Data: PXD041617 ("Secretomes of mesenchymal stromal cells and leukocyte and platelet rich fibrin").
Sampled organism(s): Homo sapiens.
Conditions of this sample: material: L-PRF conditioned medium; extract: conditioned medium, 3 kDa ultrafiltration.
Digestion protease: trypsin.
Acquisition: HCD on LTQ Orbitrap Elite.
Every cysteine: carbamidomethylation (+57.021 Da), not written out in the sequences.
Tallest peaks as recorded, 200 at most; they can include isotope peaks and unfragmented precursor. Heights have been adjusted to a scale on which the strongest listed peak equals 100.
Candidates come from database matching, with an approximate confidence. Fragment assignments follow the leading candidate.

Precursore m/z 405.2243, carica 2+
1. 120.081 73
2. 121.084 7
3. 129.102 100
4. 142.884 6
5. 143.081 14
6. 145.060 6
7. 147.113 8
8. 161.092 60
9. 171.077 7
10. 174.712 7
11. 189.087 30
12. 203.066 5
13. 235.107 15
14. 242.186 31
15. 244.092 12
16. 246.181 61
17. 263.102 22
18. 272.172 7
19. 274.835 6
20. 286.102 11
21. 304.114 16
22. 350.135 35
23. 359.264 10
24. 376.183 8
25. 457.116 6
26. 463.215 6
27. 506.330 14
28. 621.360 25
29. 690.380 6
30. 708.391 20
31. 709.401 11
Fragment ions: 246.181 (y2), 359.264 (y3), 506.330 (y4), 621.360 (y5), 708.391 (y6), 189.087 (b2), 304.114 (b3), 690.380 (y6-H2O), 171.077 (b2-H2O), 286.102 (b3-H2O), 161.092 (a2), 203.066 (int. SD), 235.107 (int. DF-CO), 242.186 (int. LK), 263.102 (int. DF), 350.135 (int. SDF), 463.215 (int. SDFL), 120.081 (F immonium), 121.084 (F immonium isotope), 709.401 (y6 isotope)
Rank 1: TSDFLKV (very strong)
Modifications: none | Chemical formula: C37H60N8O12 | Theoretical neutral mass: 808.4331 Da | Error: +1.2 ppm | Explained intensity: 72% | Bonds covered: 5 of 6 | Organism: Homo sapiens | Termini: one end was not made by the enzyme | Order not fixed by the main ion series: K6-V7